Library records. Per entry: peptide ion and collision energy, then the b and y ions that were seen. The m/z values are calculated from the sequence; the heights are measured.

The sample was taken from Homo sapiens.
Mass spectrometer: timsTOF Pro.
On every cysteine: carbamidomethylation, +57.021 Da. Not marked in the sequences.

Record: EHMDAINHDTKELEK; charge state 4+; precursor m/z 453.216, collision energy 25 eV
- 276.155/57 = y2
- 374.216/100 = y6++
- 389.239/37 = y3
- 398.149/37 = b3
- 500.259/6 = y8++
- 513.176/26 = b4
- 518.282/45 = y4
- 557.280/70 = y9++
- 584.213/26 = b5
- 613.822/56 = y10++
- 646.377/34 = y5
- 646.788/16 = b11++
- 649.341/62 = y11++
- 862.452/37 = y7

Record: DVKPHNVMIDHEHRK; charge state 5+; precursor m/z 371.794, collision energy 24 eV
- 220.640/99 = y3++
- 346.180/67 = b6++
- 353.691/98 = y5++
- 395.714/40 = b7++
- 440.273/100 = y3
- 467.746/84 = y7++
- 533.267/19 = y8++
- 569.315/28 = y4
- 577.309/54 = b5
- 706.374/37 = y5
- 821.401/39 = y6
- 934.485/42 = y7

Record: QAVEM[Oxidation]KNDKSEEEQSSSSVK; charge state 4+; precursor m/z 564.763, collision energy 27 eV
- 361.688/9 = y7++
- 420.245/95 = y4
- 507.277/63 = y5
- 594.309/92 = y6
- 703.317/100 = b12++
- 722.368/63 = y7
- 767.838/96 = b13++
- 777.350/52 = y14++
- 841.397/88 = y15++
- 851.411/23 = y8
- 962.415/82 = b17++
- 1196.528/57 = y11

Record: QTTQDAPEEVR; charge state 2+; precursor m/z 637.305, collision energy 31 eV
- 331.161/59 = b3
- 403.230/100 = y3
- 629.325/94 = y5
- 700.362/66 = y6
- 815.389/63 = y7
- 943.448/41 = y8
- 1044.496/51 = y9
- 1145.543/9 = y10

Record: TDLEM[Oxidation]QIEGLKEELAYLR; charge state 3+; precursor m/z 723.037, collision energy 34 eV
- 217.082/37 = b2
- 330.166/13 = b3
- 447.240/44 = y7++
- 451.266/32 = y3
- 459.209/35 = b4
- 511.287/67 = y8++
- 522.303/75 = y4
- 596.340/30 = y10++
- 606.244/19 = b5
- 635.388/37 = y5
- 660.862/39 = y11++
- 717.404/48 = y12++
- 734.303/45 = b6
- 764.430/65 = y6
- 766.861/43 = b13++
- 781.433/18 = y13++
- 847.387/52 = b7
- 854.951/44 = y14++
- 893.473/36 = y7
- 919.472/100 = y15++
- 976.014/87 = y16++
- 1021.568/50 = y8
- 1033.527/21 = y17++
- 1134.652/26 = y9
- 1191.673/34 = y10
- 1320.716/23 = y11

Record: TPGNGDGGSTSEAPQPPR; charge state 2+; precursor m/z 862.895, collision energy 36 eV
- 256.129/100 = b3
- 369.224/55 = y3
- 427.194/45 = b5
- 497.283/50 = y4
- 542.221/17 = b6
- 594.336/60 = y5
- 665.373/57 = y6
- 794.416/52 = y7
- 881.448/55 = y8
- 982.495/32 = y9
- 1069.527/42 = y10

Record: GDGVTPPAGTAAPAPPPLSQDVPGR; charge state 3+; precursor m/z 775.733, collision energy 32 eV
- 329.146/22 = b4
- 329.193/23 = y3
- 379.693/37 = y7++
- 428.262/29 = y4
- 430.193/32 = b5
- 484.762/26 = y9++
- 527.246/10 = b6
- 533.288/48 = y10++
- 543.289/9 = y5
- 581.814/100 = y11++
- 665.859/14 = y13++
- 671.347/19 = y6
- 695.336/10 = b8
- 752.357/13 = b9
- 758.379/12 = y7
- 853.405/12 = b10
- 871.463/14 = y8
- 899.976/13 = y19++
- 924.442/11 = b11
- 948.502/19 = y20++
- 968.516/8 = y9
- 995.479/35 = b12
- 999.026/15 = y21++
- 1065.569/2 = y10
- 1162.621/12 = y11
- 1163.569/15 = b14
- 1233.659/4 = y12
- 1260.622/11 = b15
- 1401.749/9 = y14

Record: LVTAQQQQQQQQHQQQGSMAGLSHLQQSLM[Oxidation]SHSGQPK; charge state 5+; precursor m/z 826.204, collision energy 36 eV
- 314.207/58 = b3
- 385.245/73 = b4
- 429.246/8 = y4
- 444.206/71 = y8++
- 513.303/83 = b5
- 516.278/45 = y5
- 641.362/34 = b6
- 653.337/41 = y6
- 740.369/36 = y7
- 769.420/63 = b7
- 887.404/37 = y8
- 897.452/74 = y16++
- 897.479/54 = b8
- 925.963/100 = y17++
- 961.481/51 = y18++
- 1000.488/41 = y9
- 1027.001/59 = y19++
- 1038.004/49 = b18++
- 1087.520/17 = y10
- 1099.028/97 = y21++
- 1153.596/8 = b10

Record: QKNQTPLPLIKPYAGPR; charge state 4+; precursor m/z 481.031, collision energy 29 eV
- 272.172/100 = y2
- 329.193/77 = y3
- 371.204/76 = b3
- 563.294/73 = y5
- 600.310/35 = b5
- 660.346/40 = y6

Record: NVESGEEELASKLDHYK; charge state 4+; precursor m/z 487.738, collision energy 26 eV
- 214.119/43 = b2
- 310.176/11 = y2
- 343.161/26 = b3
- 430.193/20 = b4
- 445.740/32 = y7++
- 447.235/26 = y3
- 481.259/100 = y8++
- 487.215/31 = b5
- 537.801/77 = y9++
- 562.262/53 = y4
- 602.322/84 = y10++
- 666.843/23 = y11++
- 675.346/80 = y5
- 731.365/31 = y12++
- 745.300/18 = b7
- 759.875/78 = y13++
- 803.391/26 = y14++
- 890.473/52 = y7
- 961.510/45 = y8
- 1074.594/38 = y9

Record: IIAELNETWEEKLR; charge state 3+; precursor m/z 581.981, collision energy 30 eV
- 227.175/55 = b2
- 288.203/42 = y2
- 416.298/24 = y3
- 427.255/76 = b4
- 430.735/48 = y6++
- 481.259/66 = y7++
- 545.341/29 = y4
- 602.801/50 = y9++
- 659.344/63 = y10++
- 674.383/51 = y5
- 723.865/51 = y11++
- 759.383/100 = y12++
- 815.925/30 = y13++
- 860.462/26 = y6
- 961.510/36 = y7
- 1090.553/45 = y8
- 1204.596/49 = y9
- 1317.680/24 = y10

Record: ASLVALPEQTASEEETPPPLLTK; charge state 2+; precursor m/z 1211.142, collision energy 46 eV
- 272.160/70 = b3
- 361.245/43 = y3
- 371.229/64 = b4
- 442.266/100 = b5
- 555.350/96 = b6
- 652.403/37 = b7
- 668.434/74 = y6
- 765.487/86 = y7
- 866.535/28 = y8
- 909.504/75 = b9
- 1124.620/17 = y10
- 1340.694/32 = y12
- 1512.779/63 = y14
- 1656.796/39 = b16

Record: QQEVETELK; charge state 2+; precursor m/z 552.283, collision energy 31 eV
- 257.124/49 = b2
- 260.197/50 = y2
- 386.167/45 = b3
- 389.239/44 = y3
- 485.235/59 = b4
- 490.287/62 = y4
- 619.330/100 = y5
- 718.398/57 = y6
- 844.368/17 = b7
- 847.441/61 = y7
- 975.499/23 = y8